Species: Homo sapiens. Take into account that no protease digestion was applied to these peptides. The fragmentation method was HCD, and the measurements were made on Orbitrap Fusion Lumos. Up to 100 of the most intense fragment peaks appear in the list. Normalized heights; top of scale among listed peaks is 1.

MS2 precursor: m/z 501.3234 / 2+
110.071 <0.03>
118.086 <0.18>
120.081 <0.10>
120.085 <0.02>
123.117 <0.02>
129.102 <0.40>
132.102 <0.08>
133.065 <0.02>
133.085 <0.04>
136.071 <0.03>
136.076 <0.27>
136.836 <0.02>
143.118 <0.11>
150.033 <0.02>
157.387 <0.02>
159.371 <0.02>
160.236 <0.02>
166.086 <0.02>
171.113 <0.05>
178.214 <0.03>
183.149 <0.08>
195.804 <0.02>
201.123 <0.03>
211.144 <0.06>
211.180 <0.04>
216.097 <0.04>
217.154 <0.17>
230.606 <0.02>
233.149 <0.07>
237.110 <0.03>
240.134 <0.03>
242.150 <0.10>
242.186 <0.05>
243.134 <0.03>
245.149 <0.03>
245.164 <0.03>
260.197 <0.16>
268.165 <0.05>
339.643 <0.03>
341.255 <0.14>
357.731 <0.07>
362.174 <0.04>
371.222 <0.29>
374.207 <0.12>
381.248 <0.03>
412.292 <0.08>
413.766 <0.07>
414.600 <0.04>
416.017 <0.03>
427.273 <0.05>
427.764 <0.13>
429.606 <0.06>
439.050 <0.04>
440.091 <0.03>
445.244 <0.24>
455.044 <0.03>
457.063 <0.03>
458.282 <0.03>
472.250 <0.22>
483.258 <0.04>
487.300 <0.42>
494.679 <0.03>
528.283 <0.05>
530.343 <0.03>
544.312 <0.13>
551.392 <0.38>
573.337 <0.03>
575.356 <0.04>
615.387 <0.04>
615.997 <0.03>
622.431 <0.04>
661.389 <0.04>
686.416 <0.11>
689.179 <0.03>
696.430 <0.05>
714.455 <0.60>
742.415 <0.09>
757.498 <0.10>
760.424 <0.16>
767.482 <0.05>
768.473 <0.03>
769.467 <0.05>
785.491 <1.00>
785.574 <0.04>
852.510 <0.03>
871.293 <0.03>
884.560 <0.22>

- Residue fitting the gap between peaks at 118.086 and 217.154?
  The step is 99.068; valine (V) has residue mass 99.068 and matches it.

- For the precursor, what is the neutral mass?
  1000.632 Da, calculated as (m/z − 1.00728) × 2.

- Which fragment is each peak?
  y1 (118.086), y2 (217.154), y6 (661.389), b2 (242.186), b3 (341.255), b5 (551.392), b6 (714.455), b6^2 (357.731), b7 (785.491), b8 (884.560), b4-NH3^2 (211.144), b7-H2O (767.482), a7 (757.498), int(PLY) (374.207), int(PLYA) (445.244), int(PLYAV) (544.312), Y immonium (136.076)

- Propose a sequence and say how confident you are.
  KLVPLYAVV (confidence 99%)

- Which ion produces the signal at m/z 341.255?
  mz=341.255; ion=b3; description=the first 3 residues (KLV), charge 1+

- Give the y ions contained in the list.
  y1, y2 and y6.